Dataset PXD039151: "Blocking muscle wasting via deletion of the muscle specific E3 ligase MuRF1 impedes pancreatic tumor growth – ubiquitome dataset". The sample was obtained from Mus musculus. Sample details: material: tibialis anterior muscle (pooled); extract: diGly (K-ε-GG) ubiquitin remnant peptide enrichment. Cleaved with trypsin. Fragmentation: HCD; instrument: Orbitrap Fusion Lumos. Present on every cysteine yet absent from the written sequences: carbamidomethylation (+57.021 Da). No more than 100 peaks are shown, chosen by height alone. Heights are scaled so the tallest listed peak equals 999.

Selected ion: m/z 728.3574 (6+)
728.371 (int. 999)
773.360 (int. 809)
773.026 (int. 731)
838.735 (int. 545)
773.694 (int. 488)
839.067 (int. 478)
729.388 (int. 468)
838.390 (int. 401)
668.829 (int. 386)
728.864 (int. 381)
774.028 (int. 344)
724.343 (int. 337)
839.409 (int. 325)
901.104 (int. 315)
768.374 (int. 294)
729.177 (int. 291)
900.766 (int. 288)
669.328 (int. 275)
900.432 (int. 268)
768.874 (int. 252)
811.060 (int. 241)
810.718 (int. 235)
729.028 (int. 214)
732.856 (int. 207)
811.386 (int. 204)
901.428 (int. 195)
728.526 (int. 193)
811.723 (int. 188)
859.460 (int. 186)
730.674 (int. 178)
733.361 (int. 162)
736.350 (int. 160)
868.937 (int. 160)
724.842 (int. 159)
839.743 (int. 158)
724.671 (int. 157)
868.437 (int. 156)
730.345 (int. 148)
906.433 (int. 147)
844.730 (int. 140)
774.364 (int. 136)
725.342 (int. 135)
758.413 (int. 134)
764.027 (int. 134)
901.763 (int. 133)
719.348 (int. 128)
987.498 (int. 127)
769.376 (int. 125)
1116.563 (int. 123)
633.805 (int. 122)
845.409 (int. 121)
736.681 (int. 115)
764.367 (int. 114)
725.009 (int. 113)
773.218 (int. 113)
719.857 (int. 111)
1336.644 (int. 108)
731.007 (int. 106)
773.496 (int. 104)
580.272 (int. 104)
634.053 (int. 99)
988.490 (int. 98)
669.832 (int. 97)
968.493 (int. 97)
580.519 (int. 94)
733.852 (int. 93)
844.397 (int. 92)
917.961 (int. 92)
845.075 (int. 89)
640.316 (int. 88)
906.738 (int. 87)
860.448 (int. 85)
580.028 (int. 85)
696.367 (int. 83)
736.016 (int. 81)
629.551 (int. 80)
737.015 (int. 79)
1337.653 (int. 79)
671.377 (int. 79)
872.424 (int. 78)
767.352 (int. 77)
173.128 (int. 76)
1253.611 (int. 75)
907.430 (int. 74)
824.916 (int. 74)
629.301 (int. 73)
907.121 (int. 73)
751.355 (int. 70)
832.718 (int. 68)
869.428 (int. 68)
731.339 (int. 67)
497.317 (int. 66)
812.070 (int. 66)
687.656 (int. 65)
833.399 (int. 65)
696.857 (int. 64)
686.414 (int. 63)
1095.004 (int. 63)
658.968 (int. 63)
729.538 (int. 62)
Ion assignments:
497.32	y4
671.38	y6
758.41	y7
859.46	y8
1116.56	y10
640.32	y11++
1336.64	y12
668.83	y12++
732.86	y13++
768.37	y14++
824.92	y15++
868.44	y16++
917.96	y17++
968.49	y18++
687.66	b16+++
1095.00	b17++
730.35	b17+++
773.03	b18+++
810.72	b19+++
844.40	b20+++
906.43	b22+++
724.34	y13-NH3++
173.13	a2
669.33	y12++ isotope
669.83	y12++ 2nd isotope
724.84	y13-NH3++ isotope
725.34	y13-NH3++ 2nd isotope
730.67	b17+++ isotope
731.01	b17+++ 2nd isotope
731.34	b17+++ 3rd isotope
733.36	y13++ isotope
768.87	y14++ isotope
769.38	y14++ 2nd isotope
773.36	b18+++ isotope
773.69	b18+++ 2nd isotope
774.03	b18+++ 3rd isotope
844.73	b20+++ isotope
868.94	y16++ isotope
1337.65	y12 isotope
Sequence: VTREEHFQLHHQMHYSQQITVSLAQGYEQTSSSPKPR
Posterior probability: 99%
Chemical formula: C189H290N58O60S
Theoretical neutral mass: 4364.1145 Da
Error: -3.1 ppm
Bond coverage: 16 of 36
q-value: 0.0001
Protein: Dystrophin (Dmd, P11531)
Organism: Mus musculus
Observed mass: 4364.101 Da